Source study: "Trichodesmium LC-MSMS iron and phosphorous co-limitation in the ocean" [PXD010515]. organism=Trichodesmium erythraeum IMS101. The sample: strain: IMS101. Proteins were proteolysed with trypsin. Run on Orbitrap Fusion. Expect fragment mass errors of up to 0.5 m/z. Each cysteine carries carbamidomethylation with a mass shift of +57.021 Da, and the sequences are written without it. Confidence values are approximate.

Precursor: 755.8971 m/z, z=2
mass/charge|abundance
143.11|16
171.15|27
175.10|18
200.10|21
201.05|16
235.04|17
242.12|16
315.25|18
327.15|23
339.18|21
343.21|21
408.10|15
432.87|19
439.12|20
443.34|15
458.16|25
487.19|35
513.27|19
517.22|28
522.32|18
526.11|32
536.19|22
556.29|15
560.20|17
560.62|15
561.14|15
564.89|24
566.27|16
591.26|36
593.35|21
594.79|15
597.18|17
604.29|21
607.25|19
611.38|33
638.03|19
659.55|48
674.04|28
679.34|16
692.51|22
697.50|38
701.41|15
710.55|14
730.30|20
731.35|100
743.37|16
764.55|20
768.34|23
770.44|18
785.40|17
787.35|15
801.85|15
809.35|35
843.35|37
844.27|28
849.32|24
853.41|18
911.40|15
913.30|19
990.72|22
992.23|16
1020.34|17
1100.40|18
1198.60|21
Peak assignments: 175.10 y1; 487.19 y4; 730.30 y6; 843.35 y7; 1100.40 y10; 697.50 y13-H2O²⁺; 171.15 a2
Leading candidate: VVDPSGIIQDTPNR (fairly confident)
Molecular formula: C64H107N19O23 | Theoretical neutral mass: 1509.7787 Da | Matched intensity: 13% | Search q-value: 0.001 | Source protein: 2-C-methyl-D-erythritol 4-phosphate cytidylyltransferase (ispD, Q118M1) | Protein positions: 139-152 | Protein's organism: Trichodesmium erythraeum